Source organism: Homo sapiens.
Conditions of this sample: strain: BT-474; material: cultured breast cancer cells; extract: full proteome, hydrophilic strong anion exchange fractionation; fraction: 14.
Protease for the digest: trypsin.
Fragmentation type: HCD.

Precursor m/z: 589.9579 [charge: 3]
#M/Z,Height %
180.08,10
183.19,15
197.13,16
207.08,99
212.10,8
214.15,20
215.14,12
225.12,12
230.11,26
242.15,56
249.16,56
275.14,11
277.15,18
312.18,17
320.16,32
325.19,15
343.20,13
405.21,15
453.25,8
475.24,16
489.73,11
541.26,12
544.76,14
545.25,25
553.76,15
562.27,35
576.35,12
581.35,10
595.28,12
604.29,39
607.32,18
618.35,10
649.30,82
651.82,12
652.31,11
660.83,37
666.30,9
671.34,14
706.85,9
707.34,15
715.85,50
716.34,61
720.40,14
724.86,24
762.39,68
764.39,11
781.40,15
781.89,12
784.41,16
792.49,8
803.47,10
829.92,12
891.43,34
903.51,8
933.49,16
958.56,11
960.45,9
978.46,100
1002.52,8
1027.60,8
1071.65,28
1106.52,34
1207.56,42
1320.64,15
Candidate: [+43.0058]-YLQLTQSELSSYHR
Estimated confidence: 0.99
Other contenders: none
Modifications: carbamylation on the N-terminus
Theoretical neutral mass: 1766.8588 Da
Protein's organism: Homo sapiens
Residues whose order the peaks leave open: H13-R14
Ions assigned: internal-LT-H2O (197.13); b1 (207.08); internal-TQ-H2O (212.10); internal-LQ-CO (214.15); internal-LT (215.14); internal-TQ (230.11); internal-LQ (242.15); y2 (312.18); b2 (320.16); internal-QLT-H2O (325.19); internal-QLT (343.20); y3 (475.24); y8²⁺ (489.73); y9-H2O²⁺ (544.76); y9²⁺ (553.76); y4 (562.27); y10-H2O²⁺ (595.28); y10²⁺ (604.29); y5 (649.30); y11-H2O²⁺ (651.82); y11-NH3²⁺ (652.31); y11²⁺ (660.83); y12-H2O²⁺ (715.85); y12-NH3²⁺ (716.34); y12²⁺ (724.86); y6 (762.39); y13²⁺ (781.40); y7 (891.43); y8-H2O (960.45); y8 (978.46); y9 (1106.52); y10 (1207.56)